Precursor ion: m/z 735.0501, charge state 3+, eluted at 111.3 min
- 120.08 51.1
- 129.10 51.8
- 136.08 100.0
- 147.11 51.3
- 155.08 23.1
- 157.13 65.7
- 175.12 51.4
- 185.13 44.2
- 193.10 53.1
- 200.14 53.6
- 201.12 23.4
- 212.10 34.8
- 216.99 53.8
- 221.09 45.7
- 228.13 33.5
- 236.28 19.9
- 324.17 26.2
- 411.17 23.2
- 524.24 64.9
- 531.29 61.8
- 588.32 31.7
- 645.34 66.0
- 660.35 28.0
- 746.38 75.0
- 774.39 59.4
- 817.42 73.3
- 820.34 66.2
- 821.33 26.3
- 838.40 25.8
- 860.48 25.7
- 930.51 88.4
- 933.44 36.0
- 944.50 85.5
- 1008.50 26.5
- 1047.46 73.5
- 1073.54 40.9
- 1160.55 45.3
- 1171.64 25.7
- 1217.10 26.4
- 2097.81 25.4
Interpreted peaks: 930.51 -> y10 | 944.50 -> y18^2 | 746.38 -> y8 | 1047.46 -> b9 | 817.42 -> y9 | 820.34 -> b7 | 645.34 -> y7 | 157.13 -> a2 | 524.24 -> b9^2 | 531.29 -> y5 | 200.14 -> int(IN-CO) | 129.10 -> y1-H2O | 147.11 -> y1 | 1160.55 -> b10 | 185.13 -> b2 | 933.44 -> b8 | 212.10 -> int(GGP) | 228.13 -> int(IN) | 588.32 -> y6 | 155.08 -> int(GP)
Interpretation: ALMHHDDINLILATGGPGMVK - firm, 99%
Error: -0.2 ppm | Intensity explained: 60% | Neutral mass: 2202.128 Da

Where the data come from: Organisms in this study: Candida albicans and Proteus mirabilis HI4320. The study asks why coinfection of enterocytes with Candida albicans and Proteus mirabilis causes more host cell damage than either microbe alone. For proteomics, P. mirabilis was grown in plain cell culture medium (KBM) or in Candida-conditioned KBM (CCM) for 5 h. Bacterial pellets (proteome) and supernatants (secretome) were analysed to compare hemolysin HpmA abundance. Sample conditions: strain: HI4320; medium: KBM cell culture medium; treatment: none (unconditioned medium); time: 5 h. Digestion: trypsin. Note that the instrument was Q Exactive HF.